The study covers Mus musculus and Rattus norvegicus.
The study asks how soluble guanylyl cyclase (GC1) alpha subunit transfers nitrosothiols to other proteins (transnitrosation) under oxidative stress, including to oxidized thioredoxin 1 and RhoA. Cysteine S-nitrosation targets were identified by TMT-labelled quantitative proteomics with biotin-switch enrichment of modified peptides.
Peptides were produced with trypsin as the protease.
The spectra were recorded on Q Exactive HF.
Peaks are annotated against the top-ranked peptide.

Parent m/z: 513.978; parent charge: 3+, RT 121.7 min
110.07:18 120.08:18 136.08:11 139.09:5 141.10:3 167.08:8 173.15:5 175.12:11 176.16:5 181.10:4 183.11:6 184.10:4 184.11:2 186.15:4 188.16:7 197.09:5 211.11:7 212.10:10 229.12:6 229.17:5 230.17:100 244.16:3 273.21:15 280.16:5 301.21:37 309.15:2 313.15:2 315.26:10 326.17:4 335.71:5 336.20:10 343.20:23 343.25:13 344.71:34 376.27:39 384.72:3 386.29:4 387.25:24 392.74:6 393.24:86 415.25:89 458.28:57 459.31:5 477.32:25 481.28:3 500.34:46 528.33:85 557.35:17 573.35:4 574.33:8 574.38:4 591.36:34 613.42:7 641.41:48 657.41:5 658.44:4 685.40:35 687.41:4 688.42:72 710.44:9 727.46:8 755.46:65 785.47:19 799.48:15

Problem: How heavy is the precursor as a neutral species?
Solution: 1538.912 Da, which is the difference m/z − 1.00728 multiplied by 3.

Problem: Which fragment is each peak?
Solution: 376.27 is y1+, 477.32 is y2+, 591.36 is y3+, 688.42 is y4+, 344.71 is y4++, 785.47 is y5+, 393.24 is y5++, 301.21 is b1+, 415.25 is b2+, 528.33 is b3+, 641.41 is b4+, 755.46 is b5+, 459.31 is y2-H2O+, 573.35 is y3-H2O+, 574.33 is y3-NH3+, 335.71 is y4-H2O++, 336.20 is y4-NH3++, 384.72 is y5-NH3++, 273.21 is a1+, 387.25 is a2+, 500.34 is a3+, 613.42 is a4+, 727.46 is a5+, 184.11 is internal NP-CO, 212.10 is internal NP, 309.15 is internal NPP, 313.15 is internal PNT, 230.17 is whole tag

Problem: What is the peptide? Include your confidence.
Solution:
  (tmt)-ANLLNPPNTK(tmt): 0.99

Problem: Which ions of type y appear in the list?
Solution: y1, y2, y3, y4 and y5.

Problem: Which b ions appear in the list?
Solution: b1, b2, b3, b4 and b5.

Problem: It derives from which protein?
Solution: Protein VAC14 homolog (Vac14, Q80W92, Rattus norvegicus), residues 504 to 513.